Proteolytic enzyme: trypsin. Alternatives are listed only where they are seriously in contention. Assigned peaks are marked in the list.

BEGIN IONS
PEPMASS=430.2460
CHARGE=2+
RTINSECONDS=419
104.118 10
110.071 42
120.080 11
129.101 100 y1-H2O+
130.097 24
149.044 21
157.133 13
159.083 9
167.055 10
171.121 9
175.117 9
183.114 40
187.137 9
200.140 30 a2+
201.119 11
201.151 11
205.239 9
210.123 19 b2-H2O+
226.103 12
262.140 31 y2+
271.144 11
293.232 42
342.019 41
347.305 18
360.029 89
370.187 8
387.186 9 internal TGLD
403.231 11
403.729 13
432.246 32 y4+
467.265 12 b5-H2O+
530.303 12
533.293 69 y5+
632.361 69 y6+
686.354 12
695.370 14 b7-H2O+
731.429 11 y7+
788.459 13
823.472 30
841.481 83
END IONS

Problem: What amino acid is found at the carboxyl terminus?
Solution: Residue: lysine (K).

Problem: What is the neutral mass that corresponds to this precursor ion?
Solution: (m/z − 1.00728) × 2 = 858.477 Da.

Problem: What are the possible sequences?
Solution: {"QVVTGLDK": "99%"}

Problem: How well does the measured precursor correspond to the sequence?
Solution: The calculated value is m/z 430.2478, and the resulting error is -4.2 ppm.

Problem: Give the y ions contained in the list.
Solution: y2, y4, y5, y6 and y7.